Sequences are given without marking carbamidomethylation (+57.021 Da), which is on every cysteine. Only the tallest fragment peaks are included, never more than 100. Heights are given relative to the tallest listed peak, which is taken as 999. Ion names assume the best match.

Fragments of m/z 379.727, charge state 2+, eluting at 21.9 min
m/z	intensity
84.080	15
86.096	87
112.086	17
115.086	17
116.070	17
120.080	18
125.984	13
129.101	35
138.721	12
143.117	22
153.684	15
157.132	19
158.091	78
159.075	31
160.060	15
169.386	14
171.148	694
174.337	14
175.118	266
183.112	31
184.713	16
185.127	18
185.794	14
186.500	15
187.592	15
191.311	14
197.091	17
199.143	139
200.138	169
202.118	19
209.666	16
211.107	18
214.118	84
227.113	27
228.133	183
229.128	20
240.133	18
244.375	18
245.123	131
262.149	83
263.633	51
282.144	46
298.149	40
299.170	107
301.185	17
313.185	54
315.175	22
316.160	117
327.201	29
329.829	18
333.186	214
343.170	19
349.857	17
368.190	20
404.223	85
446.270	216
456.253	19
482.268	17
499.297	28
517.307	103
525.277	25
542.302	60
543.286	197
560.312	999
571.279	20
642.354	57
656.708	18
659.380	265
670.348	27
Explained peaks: {"560.312": "y5", "171.148": "a2", "175.118": "y1", "659.380": "y6", "446.270": "y4", "333.186": "y3", "543.286": "y5-NH3", "228.133": "int. NL", "200.138": "int. NL-CO", "199.143": "b2", "245.123": "y2-NH3", "316.160": "y3-NH3", "299.170": "int. NLA", "86.096": "imm(L/I)", "214.118": "int. VN", "262.149": "y2", "158.091": "y1-NH3", "542.302": "y5-H2O", "642.354": "y6-NH3", "313.185": "b3", "159.075": "int. AS", "327.201": "int. VNL", "315.175": "y3-H2O", "157.132": "int. LA-CO", "185.127": "int. LA", "112.086": "imm(R-NH3)"}
Leading candidate: VVNLASR
Match probability: 99%
Chemical formula: C32H59N11O10
Calculated monoisotopic mass: 757.4446 Da
Share of listed intensity explained: 81%
Backbone bonds with an ion: 6 of 6
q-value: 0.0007
Measured neutral mass: 757.439 Da

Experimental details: The proteins underwent trypsin digestion. Instrument: Orbitrap Fusion Lumos, HCD.